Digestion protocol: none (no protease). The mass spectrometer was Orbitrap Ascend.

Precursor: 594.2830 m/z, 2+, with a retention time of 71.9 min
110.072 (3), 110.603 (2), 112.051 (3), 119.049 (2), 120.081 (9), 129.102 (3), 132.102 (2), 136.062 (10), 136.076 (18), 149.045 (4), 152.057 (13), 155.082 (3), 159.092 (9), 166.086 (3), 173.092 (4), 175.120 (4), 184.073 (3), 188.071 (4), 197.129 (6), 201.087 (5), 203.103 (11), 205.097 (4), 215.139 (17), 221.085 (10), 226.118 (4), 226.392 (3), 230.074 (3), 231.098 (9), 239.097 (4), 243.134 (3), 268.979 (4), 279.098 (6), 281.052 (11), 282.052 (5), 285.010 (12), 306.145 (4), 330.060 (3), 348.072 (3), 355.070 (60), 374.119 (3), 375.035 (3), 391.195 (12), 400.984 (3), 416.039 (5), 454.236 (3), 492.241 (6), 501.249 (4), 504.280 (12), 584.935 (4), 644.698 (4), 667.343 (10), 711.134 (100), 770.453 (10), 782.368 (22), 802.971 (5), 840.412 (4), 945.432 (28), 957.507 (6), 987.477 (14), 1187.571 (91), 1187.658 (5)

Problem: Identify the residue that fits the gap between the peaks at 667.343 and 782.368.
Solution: The two peaks differ by 115.025; this matches aspartate (D), residue mass 115.027.

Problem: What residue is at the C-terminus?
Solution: R, arginine.

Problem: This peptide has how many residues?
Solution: Residues: 9.

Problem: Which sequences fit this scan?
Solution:
  ELYDYISER - high

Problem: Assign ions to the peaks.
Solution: {"945.432": "y7", "782.368": "y6", "136.076": "imm(Y)", "215.139": "a2", "504.280": "y4", "391.195": "y3", "667.343": "y5", "175.120": "y1", "243.134": "b2"}

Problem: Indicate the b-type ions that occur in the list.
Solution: b2.